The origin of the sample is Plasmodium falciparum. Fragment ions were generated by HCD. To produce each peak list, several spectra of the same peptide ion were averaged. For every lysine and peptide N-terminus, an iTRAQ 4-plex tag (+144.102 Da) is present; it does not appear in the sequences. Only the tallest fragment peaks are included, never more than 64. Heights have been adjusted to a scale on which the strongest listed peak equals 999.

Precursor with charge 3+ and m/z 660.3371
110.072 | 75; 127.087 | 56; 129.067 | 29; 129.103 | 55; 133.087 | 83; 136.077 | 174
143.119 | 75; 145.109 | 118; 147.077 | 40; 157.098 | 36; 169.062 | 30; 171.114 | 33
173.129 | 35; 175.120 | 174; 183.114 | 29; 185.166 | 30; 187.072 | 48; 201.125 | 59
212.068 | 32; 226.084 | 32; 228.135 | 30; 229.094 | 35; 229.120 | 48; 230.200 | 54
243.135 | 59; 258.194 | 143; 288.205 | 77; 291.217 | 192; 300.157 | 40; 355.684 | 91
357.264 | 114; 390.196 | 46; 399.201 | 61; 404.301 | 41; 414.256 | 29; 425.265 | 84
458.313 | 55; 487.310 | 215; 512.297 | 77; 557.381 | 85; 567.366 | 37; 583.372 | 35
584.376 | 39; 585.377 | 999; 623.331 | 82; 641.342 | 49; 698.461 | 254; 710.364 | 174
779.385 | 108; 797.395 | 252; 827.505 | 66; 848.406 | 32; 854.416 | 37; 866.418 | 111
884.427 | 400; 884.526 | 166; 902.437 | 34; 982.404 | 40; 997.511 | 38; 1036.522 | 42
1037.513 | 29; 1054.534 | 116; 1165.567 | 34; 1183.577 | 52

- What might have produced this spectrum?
  IVEVIEGLSSS[Phospho]ESHIR
ID confidence: 0.95

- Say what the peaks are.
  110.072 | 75 [imm(H)]; 127.087 | 56 [unknown]; 129.067 | 29 [unknown]; 129.103 | 55 [unknown]; 133.087 | 83 [unknown]; 136.077 | 174 [unknown]
143.119 | 75 [int GL-CO]; 145.109 | 118 [tag ion]; 147.077 | 40 [unknown]; 157.098 | 36 [unknown]; 169.062 | 30 [int EG-H2O]; 171.114 | 33 [int GL]
173.129 | 35 [int LS-CO]; 175.120 | 174 [y1]; 183.114 | 29 [int LS-H2O]; 185.166 | 30 [unknown]; 187.072 | 48 [int EG]; 201.125 | 59 [int LS]
212.068 | 32 [unknown]; 226.084 | 32 [unknown]; 228.135 | 30 [unknown]; 229.094 | 35 [unknown]; 229.120 | 48 [int VE]; 230.200 | 54 [a1]
243.135 | 59 [int IE]; 258.194 | 143 [b1]; 288.205 | 77 [y2]; 291.217 | 192 [unknown]; 300.157 | 40 [int IEG]; 355.684 | 91 [y6-H3PO4(2+)]
357.264 | 114 [b2]; 390.196 | 46 [unknown]; 399.201 | 61 [y7-H3PO4(2+)]; 404.301 | 41 [unknown]; 414.256 | 29 [unknown]; 425.265 | 84 [y3]
458.313 | 55 [a3]; 487.310 | 215 [unknown]; 512.297 | 77 [y4]; 557.381 | 85 [a4]; 567.366 | 37 [b4-H2O]; 583.372 | 35 [unknown]
584.376 | 39 [unknown]; 585.377 | 999 [b4]; 623.331 | 82 [y5-H2O]; 641.342 | 49 [y5]; 698.461 | 254 [b5]; 710.364 | 174 [y6-H3PO4]
779.385 | 108 [unknown]; 797.395 | 252 [y7-H3PO4]; 827.505 | 66 [b6]; 848.406 | 32 [unknown]; 854.416 | 37 [unknown]; 866.418 | 111 [unknown]
884.427 | 400 [y8-H3PO4]; 884.526 | 166 [b7]; 902.437 | 34 [unknown]; 982.404 | 40 [y8]; 997.511 | 38 [y9-H3PO4]; 1036.522 | 42 [unknown]
1037.513 | 29 [unknown]; 1054.534 | 116 [y10-H3PO4]; 1165.567 | 34 [unknown]; 1183.577 | 52 [y11-H3PO4]

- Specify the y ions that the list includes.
  y1, y2, y3, y4, y5 and y8.

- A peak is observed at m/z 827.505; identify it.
  Peak m/z 827.505 -> b6: the first 6 residues (IVEVIE), charge 1+.

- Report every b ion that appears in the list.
  b1, b2, b4, b5, b6 and b7.